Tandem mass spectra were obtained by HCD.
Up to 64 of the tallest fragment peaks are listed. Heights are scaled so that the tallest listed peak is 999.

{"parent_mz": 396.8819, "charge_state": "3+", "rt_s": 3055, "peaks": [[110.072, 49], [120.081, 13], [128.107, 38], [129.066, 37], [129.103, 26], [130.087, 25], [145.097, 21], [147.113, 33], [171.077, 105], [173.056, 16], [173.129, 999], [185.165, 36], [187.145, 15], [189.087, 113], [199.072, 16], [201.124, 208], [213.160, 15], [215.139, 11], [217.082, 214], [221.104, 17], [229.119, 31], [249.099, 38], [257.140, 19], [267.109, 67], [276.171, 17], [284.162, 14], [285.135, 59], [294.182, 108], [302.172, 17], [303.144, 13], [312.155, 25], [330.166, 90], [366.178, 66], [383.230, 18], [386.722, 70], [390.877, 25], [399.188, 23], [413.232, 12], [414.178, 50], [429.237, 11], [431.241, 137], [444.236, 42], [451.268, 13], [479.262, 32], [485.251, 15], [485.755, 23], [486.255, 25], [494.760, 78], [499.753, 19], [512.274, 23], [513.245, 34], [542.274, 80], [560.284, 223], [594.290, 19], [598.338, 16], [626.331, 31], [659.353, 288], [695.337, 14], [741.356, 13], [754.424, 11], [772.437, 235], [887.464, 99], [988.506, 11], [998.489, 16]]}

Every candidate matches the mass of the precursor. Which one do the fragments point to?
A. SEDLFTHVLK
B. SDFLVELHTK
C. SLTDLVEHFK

It's C: SLTDLVEHFK.

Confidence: secure
Peak assignments:
imm H 110.072
imm F 120.081
y1-H2O 129.103
y1-NH3 130.087
y1 147.113
a2 173.129
internal LV-CO 185.165
internal LT-CO 187.145
internal TD-CO 189.087
internal TD-H2O 199.072
b2 201.124
internal LV 213.160
internal LT 215.139
internal TD 217.082
internal DL 229.119
internal EH-H2O 249.099
internal HF-CO 257.140
internal EH 267.109
y2-H2O 276.171
b3-H2O 284.162
internal HF 285.135
y2 294.182
b3 302.172
internal LTD-H2O 312.155
internal LTD 330.166
internal VEH 366.178
y6^2 386.722
precursor-H2O^3 390.877
b4-H2O 399.188
y3-H2O 413.232
internal EHF 414.178
internal TDLV 429.237
y3 431.241
y7^2 444.236
internal LVEH 479.262
y8-H2O^2 485.755
y8-H2O^2 13C 486.255
y8^2 494.760
b5-H2O 512.274
internal VEHF 513.245
y4-H2O 542.274
y4 560.284
y5 659.353
y6-H2O 754.424
y6 772.437
y7 887.464
y8 988.506